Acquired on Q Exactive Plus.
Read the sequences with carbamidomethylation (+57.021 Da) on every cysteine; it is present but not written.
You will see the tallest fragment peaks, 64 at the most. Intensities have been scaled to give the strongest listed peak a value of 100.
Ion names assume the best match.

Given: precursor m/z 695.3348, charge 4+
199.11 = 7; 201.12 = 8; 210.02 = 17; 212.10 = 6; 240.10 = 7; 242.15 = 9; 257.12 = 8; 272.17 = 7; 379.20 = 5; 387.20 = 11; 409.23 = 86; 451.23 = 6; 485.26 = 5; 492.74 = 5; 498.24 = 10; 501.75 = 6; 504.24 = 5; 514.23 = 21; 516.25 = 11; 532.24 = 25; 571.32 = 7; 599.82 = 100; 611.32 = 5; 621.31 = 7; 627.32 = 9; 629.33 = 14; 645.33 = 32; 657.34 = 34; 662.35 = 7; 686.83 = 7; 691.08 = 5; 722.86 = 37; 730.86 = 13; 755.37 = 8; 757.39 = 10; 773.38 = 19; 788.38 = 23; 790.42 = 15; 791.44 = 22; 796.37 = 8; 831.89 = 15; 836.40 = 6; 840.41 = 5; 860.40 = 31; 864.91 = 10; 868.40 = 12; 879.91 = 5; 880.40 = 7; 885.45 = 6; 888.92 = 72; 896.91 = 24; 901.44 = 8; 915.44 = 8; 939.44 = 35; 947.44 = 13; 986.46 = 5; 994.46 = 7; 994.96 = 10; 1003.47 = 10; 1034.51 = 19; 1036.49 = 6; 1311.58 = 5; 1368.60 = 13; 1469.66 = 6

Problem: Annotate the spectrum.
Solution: 272.17 [y2 +PR] | 409.23 [y3 +H] | 621.31 [y5 +PD] | 571.32 [y10^2] | 599.82 [y11^2 +G] | 657.34 [y12^2 +D] | 722.86 [y13^2 +M] | 788.38 [y14^2 +M] | 831.89 [y15^2 +S] | 860.40 [y16^2 +G] | 888.92 [y17^2 +G] | 939.44 [y18^2 +T] | 1003.47 [y19^2 +Q] | 199.11 [b2 +TP] | 532.24 [b5 +M(+15.99)SV] | 645.33 [b6 +L] | 773.38 [b7 +Q] | 901.44 [b8 +Q] | 879.91 [y17-H2O^2] | 880.40 [y17-NH3^2] | 994.46 [y19-H2O^2] | 994.96 [y19-NH3^2] | 514.23 [b5-H2O] | 627.32 [b6-H2O] | 755.37 [b7-H2O] | 504.24 [a5] | 691.08 [prec-NH3^4] | 212.10 [internal-GPG] | 242.15 [internal-LQ] | 257.12 [internal-QQ]

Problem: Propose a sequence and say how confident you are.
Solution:
* TPM(+15.99)SVLQQTGGSMMDGPGPRIPDHPR - 99%

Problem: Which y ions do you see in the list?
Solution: y2, y3, y5, y10, y11, y12, y13, y14, y15, y16, y17, y18 and y19.

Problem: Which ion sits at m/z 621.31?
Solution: Peak at m/z 621.31, assigned y5: the last 5 residues (PDHPR), charge 1+.